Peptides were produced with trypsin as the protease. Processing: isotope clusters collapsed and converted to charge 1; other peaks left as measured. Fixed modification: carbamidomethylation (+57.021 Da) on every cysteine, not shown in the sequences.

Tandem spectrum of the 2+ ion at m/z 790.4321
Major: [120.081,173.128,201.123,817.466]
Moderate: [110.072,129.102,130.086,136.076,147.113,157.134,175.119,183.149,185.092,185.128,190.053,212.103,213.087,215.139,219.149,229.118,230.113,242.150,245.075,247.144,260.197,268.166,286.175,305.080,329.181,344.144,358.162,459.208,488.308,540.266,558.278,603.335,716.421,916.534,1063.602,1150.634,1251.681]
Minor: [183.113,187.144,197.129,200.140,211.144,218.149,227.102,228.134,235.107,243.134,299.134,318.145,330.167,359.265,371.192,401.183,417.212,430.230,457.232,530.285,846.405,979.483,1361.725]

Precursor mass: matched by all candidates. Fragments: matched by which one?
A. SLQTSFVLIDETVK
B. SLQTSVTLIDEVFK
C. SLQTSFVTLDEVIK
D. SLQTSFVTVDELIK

C, sequence SLQTSFVTLDEVIK.

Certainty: secure
Ions assigned: 147.113 y1, 260.197 y2, 359.265 y3, 488.308 y4, 603.335 y5, 716.421 y6, 817.466 y7, 916.534 y8, 1063.602 y9, 1150.634 y10, 1251.681 y11, 201.123 b2, 329.181 b3, 430.230 b4, 129.102 y1-H2O, 130.086 y1-NH3, 1361.725 y12-H2O, 183.113 b2-H2O, 173.128 a2, 187.144 int. TL-CO, 197.129 int. TL-H2O, 212.103 int. QT-H2O, 215.139 int. TL, 219.149 int. FV-CO, 229.118 int. LD, 230.113 int. QT, 235.107 int. SF, 242.150 int. LQ, 245.075 int. DE, 247.144 int. FV, 330.167 int. TLD, 344.144 int. DEV, 358.162 int. LDE, 457.232 int. LDEV, 459.208 int. TLDE, 120.081 F immonium